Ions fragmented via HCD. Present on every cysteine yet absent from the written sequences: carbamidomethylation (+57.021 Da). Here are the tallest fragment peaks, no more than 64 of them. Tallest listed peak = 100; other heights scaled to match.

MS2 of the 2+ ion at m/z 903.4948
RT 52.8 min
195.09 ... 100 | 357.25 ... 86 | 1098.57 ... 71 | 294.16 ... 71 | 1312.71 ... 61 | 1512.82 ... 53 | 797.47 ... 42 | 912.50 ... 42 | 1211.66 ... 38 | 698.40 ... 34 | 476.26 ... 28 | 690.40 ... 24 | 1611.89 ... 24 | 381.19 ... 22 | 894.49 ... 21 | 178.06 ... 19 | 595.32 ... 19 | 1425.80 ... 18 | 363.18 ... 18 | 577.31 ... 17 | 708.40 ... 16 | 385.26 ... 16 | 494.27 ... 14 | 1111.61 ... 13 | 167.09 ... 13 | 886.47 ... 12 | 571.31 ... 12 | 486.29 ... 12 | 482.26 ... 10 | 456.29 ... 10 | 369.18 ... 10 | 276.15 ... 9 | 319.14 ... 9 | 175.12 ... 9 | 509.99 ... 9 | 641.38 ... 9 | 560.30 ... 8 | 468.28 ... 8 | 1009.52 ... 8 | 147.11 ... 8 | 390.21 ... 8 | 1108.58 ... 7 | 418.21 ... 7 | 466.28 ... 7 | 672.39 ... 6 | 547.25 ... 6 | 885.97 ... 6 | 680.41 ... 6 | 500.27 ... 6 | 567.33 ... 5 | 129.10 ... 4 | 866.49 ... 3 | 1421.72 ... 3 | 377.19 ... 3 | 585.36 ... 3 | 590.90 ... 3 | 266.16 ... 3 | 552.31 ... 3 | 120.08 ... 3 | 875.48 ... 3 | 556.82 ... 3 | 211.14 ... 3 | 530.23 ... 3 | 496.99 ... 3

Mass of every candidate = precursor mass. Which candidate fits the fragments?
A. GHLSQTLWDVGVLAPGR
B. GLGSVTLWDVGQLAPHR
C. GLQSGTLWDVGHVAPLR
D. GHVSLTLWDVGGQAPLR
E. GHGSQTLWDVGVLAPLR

Best fit: D
The b and y ions that match come to 3 for A, 1 for B, 5 for C, 23 for D and 6 for E.

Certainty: 99%
Annotated peaks: [(175.12, "y1+"), (385.26, "y3+"), (456.29, "y4+"), (641.38, "y6+"), (698.40, "y7+"), (797.47, "y8+"), (912.50, "y9+"), (1098.57, "y10+"), (1211.66, "y11+"), (1312.71, "y12+"), (1425.80, "y13+"), (1512.82, "y14+"), (1611.89, "y15+"), (195.09, "b2+"), (294.16, "b3+"), (381.19, "b4+"), (494.27, "b5+"), (595.32, "b6+"), (708.40, "b7+"), (894.49, "b8+"), (1009.52, "b9+"), (1108.58, "b10+"), (1421.72, "b14+"), (567.33, "y5-NH3+"), (276.15, "b3-H2O+"), (363.18, "b4-H2O+"), (476.26, "b5-H2O+"), (577.31, "b6-H2O+"), (690.40, "b7-H2O+"), (167.09, "a2+"), (266.16, "a3+"), (466.28, "a5+"), (680.41, "a7+"), (866.49, "a8+"), (211.14, "internal-PL")]